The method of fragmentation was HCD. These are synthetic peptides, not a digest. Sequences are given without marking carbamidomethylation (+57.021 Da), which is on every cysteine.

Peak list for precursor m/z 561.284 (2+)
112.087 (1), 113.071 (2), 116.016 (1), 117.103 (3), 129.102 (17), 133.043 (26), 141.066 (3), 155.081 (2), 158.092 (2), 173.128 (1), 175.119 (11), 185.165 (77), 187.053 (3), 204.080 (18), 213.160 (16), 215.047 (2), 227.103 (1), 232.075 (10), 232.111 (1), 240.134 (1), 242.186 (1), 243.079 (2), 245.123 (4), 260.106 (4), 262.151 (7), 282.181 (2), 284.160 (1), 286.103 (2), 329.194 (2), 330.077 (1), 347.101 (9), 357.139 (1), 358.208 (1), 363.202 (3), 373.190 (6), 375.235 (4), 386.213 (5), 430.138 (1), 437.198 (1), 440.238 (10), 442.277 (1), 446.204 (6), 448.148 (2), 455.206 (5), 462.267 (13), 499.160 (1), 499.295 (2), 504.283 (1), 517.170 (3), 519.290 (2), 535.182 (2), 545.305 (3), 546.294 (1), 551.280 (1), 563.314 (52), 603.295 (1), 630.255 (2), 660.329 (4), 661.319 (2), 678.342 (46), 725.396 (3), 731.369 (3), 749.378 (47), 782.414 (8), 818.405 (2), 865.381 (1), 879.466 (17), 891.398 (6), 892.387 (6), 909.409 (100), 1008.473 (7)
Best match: LVCADTSISR
Match confidence: 99%
Elemental formula: C45H80N14O17S; Cleavages seen: 9 of 9; Precursor neutral mass: 1120.553 Da
Matched peaks:
mz,ion
175.119,y1
262.151,y2
375.235,y3
462.267,y4
563.314,y5
678.342,y6
749.378,y7
909.409,y8
455.206,y8^2
1008.473,y9
213.160,b2
373.190,b3
158.092,y1-NH3
245.123,y2-NH3
358.208,y3-NH3
545.305,y5-H2O
660.329,y6-H2O
661.319,y6-NH3
731.369,y7-H2O
891.398,y8-H2O
892.387,y8-NH3
446.204,y8-H2O^2
185.165,a2
204.080,internal CA-CO
232.075,internal CA
232.111,internal VC-CO
260.106,internal VC
347.101,internal CAD
448.148,internal CADT
112.087,immonium R-NH3
133.043,immonium C(cam)